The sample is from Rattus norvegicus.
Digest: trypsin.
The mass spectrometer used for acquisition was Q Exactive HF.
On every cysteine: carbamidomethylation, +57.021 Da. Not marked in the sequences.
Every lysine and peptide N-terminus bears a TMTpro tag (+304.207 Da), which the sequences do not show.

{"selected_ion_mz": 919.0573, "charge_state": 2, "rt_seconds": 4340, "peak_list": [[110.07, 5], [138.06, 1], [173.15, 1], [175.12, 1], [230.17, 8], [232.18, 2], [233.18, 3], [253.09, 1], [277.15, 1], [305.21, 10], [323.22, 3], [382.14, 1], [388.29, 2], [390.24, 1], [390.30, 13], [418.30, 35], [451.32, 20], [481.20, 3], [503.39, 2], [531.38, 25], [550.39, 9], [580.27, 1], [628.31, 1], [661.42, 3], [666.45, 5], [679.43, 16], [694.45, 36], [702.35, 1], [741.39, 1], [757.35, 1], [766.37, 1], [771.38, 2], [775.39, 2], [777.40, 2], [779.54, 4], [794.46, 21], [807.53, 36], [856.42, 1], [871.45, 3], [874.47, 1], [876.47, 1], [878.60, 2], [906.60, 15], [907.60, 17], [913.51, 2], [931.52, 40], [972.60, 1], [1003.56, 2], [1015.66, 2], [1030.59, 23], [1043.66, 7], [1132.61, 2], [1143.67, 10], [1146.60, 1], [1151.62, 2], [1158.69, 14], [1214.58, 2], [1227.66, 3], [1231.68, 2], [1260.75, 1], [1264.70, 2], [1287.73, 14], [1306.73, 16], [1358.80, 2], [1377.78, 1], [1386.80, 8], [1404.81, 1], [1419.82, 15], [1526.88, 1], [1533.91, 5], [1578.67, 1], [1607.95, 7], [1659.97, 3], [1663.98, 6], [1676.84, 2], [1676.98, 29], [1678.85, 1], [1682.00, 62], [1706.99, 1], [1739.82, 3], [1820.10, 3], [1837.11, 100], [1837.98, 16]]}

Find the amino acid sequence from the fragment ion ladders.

Given a precursor m/z of 919.0573 and a charge of 2+, the neutral mass equals 1836.100 Da.

Reading the y ions from the C-terminus, with water plus a proton (19.018) as the start:
y1 451.32: +432.30 = K(+304.21)
y2 550.39: +99.07 = V
y3 679.43: +129.04 = E
y4 794.46: +115.03 = D
y5 931.52: +137.06 = H
y6 1030.59: +99.07 = V
y7 1143.67: +113.08 = L/I
y8 1306.73: +163.06 = Y
y9 1419.82: +113.09 = L/I
MH+ exceeds the last y ion by 417.29, corresponding to L/I with the terminal +304.21

b series, read from the N-terminus, starting from a proton (1.007):
b1 418.30: +417.29 = L/I with the terminal +304.21
b2 531.38: +113.08 = L/I
b3 694.45: +163.07 = Y
b4 807.53: +113.08 = L/I
b5 906.60: +99.07 = V
b6 1043.66: +137.06 = H
b7 1158.69: +115.03 = D
b8 1287.73: +129.04 = E
b9 1386.80: +99.07 = V
Remainder from the last b ion to MH+ minus water: 432.30 = K(+304.21)

Peptide matched to the spectrum: IIYIVHDEVK, computed mass 1836.101 Da. The ladders do not distinguish L from I.

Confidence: secure
Matched peaks:
imm. H	110.07
internal HD	253.09
internal IY	277.15
intact tag	305.21
internal HDE	382.14
internal IYI	390.24
a1	390.30
b1	418.30
y1	451.32
internal VHDE	481.20
a2	503.39
b2	531.38
y2	550.39
y3-H2O	661.42
a3	666.45
y3	679.43
b3	694.45
a4	779.54
y4	794.46
b4	807.53
a5	878.60
b5	906.60
b5 13C	907.60
y5-H2O	913.51
y5	931.52
a6	1015.66
y6	1030.59
b6	1043.66
y7	1143.67
b7	1158.69
b8	1287.73
y8	1306.73
a9	1358.80
b9	1386.80
y9	1419.82
precursor	1837.11